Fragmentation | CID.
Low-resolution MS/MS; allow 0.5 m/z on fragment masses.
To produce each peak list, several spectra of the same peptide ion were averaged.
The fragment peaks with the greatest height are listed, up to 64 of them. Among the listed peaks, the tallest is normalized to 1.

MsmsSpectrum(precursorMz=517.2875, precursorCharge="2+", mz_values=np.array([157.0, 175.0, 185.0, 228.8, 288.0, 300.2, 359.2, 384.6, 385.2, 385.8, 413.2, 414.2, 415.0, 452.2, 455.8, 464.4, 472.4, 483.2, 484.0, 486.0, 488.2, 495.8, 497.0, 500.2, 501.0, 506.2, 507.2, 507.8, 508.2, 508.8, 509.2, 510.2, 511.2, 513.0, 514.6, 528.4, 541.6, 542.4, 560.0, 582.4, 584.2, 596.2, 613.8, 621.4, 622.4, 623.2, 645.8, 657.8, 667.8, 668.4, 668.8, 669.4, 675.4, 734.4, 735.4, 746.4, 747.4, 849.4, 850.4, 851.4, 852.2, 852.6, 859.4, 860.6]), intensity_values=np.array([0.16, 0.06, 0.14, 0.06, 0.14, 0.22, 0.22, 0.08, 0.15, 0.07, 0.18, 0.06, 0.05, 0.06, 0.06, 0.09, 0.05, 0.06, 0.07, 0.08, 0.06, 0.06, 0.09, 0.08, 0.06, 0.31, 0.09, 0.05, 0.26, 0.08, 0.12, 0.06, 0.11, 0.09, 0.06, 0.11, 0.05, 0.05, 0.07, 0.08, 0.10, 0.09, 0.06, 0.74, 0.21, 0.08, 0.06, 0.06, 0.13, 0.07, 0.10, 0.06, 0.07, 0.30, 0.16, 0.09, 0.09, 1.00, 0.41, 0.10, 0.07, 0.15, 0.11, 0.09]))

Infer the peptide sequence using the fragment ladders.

A neutral mass of 1032.560 Da follows from the precursor at m/z 517.2875 with charge 2+.

From a start of water plus a proton (19.018), the y ions read from the C-terminal end:
y1 175.0: +156.0 = R
y2 288.0: +113.0 = L/I
y3 359.2: +71.2 = A
y4 506.2: +147.0 = F
y5 621.4: +115.2 = D
y6 734.4: +113.0 = L/I
y7 849.4: +115.0 = D
Final y -> MH+: 184.2 = possibly A + L/I, or P + S

Reading from the N-terminal end, the b series starts at a proton (1.007):
b2 185.0: +184.0 = possibly A + L/I, or P + S
b3 300.2: +115.2 = D
b4 413.2: +113.0 = L/I
b5 528.4: +115.2 = D
b6 675.4: +147.0 = F
b7 746.4: +71.0 = A
b8 859.4: +113.0 = L/I
Final b -> MH+ less water: 156.2 = R

From these steps alone: [gap 184.0]DLDFALR. Leu and Ile weigh the same, so both are written L.

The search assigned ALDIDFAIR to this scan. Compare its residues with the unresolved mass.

AL accounts for the 184.0 gap (calc. 184.121).
Its calculated mass is 1032.560 Da, and the precursor gives 1032.560.

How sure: 0.99
Identified fragments:
- y1, 175.0
- y2, 288.0
- y3, 359.2
- y4, 506.2
- y5, 621.4
- y6, 734.4
- y7, 849.4
- b2, 185.0
- b3, 300.2
- b4, 413.2
- b5, 528.4
- b6, 675.4
- b7, 746.4
- b8, 859.4
- a5, 500.2
- a2 or y1-H2O, 157.0
- parent-H2O 2+, 508.2
- b4 iso1, 414.2
- y4 iso1, 507.2
- y5 iso1, 622.4
- y6 iso1, 735.4
- y7 iso1, 850.4